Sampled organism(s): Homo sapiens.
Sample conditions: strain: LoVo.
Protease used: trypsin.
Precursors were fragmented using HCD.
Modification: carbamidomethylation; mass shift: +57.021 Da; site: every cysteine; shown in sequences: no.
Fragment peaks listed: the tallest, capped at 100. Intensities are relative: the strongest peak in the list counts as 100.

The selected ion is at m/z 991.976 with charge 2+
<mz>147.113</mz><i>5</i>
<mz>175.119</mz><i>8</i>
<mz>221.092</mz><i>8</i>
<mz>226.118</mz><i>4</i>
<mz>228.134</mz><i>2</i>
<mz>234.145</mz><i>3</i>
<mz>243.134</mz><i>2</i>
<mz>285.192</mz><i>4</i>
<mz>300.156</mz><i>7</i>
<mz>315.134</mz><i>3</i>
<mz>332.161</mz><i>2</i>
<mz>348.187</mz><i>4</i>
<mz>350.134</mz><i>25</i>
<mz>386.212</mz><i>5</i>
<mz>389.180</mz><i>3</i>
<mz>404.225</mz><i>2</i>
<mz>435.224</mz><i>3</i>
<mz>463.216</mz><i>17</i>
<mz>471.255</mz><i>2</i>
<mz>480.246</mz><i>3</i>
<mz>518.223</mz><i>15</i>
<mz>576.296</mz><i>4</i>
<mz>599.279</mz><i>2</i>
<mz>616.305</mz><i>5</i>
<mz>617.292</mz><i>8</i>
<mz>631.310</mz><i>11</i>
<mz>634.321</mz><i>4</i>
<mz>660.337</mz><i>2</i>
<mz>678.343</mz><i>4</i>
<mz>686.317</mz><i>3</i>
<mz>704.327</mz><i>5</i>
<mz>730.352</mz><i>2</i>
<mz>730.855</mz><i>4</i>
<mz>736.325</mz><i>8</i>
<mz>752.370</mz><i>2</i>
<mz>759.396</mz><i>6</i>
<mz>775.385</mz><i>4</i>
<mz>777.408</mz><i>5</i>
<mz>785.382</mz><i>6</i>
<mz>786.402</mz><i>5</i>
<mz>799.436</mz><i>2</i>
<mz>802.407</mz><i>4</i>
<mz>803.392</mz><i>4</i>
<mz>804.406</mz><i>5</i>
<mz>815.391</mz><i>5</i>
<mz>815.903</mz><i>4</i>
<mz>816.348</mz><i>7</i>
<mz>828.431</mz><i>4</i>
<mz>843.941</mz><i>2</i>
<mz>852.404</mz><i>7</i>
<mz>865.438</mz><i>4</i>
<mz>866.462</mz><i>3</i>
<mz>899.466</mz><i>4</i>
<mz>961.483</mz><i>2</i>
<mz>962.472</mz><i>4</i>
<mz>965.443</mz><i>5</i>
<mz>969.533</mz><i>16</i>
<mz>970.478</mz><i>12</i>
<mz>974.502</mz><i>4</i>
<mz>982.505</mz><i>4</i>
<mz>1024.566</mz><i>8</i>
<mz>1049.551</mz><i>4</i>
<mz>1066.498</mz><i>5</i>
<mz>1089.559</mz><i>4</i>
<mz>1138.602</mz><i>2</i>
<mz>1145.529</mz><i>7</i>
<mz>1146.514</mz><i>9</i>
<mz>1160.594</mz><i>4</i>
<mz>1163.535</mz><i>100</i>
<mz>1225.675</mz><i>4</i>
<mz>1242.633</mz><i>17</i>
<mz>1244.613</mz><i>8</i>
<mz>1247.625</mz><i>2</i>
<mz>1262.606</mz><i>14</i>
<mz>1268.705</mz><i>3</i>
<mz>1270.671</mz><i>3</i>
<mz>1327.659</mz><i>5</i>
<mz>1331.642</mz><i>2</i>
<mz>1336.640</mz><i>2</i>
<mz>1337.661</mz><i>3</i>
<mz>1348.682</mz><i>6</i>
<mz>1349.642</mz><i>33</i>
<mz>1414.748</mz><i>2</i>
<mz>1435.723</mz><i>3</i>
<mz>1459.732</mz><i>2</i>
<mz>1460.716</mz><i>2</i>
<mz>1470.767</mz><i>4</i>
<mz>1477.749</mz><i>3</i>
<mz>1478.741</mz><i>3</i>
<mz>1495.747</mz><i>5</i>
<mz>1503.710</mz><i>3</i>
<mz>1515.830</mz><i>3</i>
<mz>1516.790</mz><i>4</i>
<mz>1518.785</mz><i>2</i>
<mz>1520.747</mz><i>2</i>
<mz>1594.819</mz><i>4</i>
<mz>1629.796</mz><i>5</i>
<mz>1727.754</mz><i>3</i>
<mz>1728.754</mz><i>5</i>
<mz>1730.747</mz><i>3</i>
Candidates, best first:
1. [Carbamyl]-YGELKSVPTTQCLDNSK (uncertain, 50%)
2. YGELK[Carbamyl]SVPTTQCLDNSK (uncertain, 45%)
Taxon: Homo sapiens; Observed mass: 1981.937 Da
Fragment assignments (top candidate): 147.113 -> y1, 234.145 -> y2, 348.187 -> y3, 463.216 -> y4, 576.296 -> y5, 736.325 -> y6, 965.443 -> y8, 1066.498 -> y9, 1163.535 -> y10, 1262.606 -> y11, 1349.642 -> y12, 1477.749 -> y13, 634.321 -> b5, 1247.625 -> b11, 704.327 -> b12²⁺, 1520.747 -> b13, 1145.529 -> y10-H2O, 1146.514 -> y10-NH3, 1244.613 -> y11-H2O, 1331.642 -> y12-H2O, 1459.732 -> y13-H2O, 1460.716 -> y13-NH3, 730.352 -> y13-H2O²⁺, 730.855 -> y13-NH3²⁺, 616.305 -> b5-H2O, 617.292 -> b5-NH3, 802.407 -> b7-H2O, 803.392 -> b7-NH3, 899.466 -> b8-H2O, 1503.710 -> b13-NH3, 752.370 -> b13-NH3²⁺, 243.134 -> int. EL, 300.156 -> int. GEL, 1478.741 -> y13 13C